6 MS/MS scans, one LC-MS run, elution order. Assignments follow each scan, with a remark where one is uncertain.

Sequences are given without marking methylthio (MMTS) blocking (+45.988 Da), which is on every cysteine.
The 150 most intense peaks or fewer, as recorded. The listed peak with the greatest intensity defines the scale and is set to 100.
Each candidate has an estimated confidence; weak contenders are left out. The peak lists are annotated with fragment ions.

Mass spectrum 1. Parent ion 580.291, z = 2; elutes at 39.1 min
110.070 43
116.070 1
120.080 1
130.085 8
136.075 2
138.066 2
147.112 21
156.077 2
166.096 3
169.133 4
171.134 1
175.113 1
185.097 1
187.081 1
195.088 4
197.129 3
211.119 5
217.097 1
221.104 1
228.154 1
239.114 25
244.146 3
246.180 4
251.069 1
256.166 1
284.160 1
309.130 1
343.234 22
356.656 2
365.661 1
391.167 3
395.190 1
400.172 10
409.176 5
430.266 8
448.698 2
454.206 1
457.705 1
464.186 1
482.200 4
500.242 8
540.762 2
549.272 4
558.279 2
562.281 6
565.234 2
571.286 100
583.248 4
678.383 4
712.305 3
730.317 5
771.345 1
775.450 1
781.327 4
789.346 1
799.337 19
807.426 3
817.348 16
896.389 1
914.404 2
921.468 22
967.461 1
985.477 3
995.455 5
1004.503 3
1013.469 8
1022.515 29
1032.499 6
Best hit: unassigned

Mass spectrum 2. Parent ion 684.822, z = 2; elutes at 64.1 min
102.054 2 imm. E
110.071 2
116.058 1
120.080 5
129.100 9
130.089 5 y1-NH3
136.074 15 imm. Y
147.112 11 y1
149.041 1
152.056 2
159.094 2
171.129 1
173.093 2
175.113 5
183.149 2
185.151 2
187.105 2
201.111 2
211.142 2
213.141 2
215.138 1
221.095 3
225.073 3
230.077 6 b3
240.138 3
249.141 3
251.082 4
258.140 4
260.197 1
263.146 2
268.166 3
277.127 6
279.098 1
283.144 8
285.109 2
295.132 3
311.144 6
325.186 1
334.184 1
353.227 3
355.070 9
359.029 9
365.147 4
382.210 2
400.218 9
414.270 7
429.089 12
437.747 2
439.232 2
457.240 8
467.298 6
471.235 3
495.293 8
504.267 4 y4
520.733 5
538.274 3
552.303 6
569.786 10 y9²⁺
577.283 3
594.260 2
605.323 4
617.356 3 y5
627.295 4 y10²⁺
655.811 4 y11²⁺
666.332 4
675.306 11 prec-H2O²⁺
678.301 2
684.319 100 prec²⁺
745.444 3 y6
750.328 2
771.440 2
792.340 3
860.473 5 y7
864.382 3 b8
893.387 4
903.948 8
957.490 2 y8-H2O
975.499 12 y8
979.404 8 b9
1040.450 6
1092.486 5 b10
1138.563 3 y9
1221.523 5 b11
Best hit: GGDYDDKLDLEK via the M+1 peak, probability 99%

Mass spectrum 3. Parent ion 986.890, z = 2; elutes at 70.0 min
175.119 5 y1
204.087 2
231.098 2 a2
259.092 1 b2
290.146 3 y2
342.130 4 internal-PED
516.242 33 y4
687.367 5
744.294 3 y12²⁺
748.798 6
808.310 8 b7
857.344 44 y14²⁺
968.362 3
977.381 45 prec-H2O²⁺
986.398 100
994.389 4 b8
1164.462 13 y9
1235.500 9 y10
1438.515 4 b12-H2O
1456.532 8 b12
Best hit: EEPEDHAWSMEDPEDR via the M+1 peak, probability 99%

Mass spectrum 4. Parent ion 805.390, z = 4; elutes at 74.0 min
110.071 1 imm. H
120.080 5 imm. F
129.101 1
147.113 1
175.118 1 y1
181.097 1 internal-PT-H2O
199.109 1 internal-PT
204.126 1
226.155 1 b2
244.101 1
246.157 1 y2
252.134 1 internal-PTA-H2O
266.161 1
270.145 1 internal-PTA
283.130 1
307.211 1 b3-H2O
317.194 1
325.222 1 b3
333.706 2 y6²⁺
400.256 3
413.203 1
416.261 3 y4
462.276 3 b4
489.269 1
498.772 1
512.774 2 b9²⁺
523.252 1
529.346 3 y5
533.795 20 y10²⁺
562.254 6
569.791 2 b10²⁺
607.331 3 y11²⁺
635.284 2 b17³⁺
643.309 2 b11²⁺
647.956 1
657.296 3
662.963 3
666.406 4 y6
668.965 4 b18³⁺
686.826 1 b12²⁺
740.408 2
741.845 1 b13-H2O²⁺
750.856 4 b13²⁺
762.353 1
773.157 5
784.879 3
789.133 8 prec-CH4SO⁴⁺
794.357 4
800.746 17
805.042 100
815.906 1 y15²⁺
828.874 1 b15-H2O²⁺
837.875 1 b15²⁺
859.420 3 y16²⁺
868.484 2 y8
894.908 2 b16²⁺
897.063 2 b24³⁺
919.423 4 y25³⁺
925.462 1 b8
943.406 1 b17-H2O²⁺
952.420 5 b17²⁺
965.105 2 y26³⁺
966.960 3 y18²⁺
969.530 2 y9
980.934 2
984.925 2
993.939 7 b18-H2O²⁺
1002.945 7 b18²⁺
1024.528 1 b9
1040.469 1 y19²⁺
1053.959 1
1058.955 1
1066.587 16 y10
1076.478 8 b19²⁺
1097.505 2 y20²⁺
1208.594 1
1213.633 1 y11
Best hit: KPVHPNDHVNM[Oxidation]SQSSNDTFPTAMHIAVAR via the M+1 peak, probability 99%

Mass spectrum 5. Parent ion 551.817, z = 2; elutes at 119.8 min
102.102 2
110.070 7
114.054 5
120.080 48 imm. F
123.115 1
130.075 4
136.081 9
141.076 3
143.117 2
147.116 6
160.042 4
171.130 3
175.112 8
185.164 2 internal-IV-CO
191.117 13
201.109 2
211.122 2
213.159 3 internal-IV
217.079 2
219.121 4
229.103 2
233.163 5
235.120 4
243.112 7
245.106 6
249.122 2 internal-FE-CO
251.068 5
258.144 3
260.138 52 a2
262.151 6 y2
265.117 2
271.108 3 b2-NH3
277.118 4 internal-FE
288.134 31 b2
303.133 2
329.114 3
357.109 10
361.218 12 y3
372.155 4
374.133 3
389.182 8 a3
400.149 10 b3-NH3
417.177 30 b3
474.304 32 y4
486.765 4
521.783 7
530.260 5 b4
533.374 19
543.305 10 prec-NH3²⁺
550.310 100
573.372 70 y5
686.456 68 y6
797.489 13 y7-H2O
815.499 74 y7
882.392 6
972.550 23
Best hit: [Delta:H(2)C(2)]-NFEIVLVSR, probability 70%; something unlisted, probability 30%

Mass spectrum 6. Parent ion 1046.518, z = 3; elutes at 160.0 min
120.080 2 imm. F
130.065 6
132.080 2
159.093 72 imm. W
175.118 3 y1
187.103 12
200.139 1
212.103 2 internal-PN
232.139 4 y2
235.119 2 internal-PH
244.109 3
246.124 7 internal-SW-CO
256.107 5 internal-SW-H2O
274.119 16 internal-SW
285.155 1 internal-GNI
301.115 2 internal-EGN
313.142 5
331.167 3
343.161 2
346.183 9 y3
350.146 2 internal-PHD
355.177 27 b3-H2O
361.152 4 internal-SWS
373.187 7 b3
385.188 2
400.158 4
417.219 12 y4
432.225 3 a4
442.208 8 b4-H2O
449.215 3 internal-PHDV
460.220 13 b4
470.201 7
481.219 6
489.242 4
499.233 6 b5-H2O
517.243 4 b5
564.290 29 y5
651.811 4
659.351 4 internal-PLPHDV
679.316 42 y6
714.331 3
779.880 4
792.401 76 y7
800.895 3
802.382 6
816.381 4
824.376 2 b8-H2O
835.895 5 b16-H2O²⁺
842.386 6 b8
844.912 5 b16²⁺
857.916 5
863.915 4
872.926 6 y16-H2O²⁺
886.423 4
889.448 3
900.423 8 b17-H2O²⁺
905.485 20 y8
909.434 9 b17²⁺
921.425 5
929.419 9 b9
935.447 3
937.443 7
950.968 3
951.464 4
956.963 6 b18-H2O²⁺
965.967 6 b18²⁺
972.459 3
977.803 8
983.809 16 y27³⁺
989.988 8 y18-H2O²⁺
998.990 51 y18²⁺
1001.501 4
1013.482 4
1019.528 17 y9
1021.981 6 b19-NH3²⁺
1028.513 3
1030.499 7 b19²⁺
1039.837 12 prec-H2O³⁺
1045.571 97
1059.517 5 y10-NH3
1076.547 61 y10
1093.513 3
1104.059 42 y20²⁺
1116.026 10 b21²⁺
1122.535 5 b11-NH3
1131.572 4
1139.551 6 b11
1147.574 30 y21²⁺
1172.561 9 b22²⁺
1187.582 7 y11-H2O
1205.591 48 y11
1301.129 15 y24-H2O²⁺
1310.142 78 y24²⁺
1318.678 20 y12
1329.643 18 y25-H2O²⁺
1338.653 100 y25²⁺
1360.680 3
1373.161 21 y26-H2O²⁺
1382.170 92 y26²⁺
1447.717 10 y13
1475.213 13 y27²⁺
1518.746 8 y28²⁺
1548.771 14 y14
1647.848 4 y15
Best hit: VSWSGPNNSPLPHDVTELEGNILDFANGR via the M+2 peak, probability 90%

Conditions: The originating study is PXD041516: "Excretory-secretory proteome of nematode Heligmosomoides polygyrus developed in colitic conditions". Organism(s): Heligmosomoides polygyrus bakeri. The protein sample was treated with trypsin for digestion. The peptides were measured on LTQ Orbitrap Elite.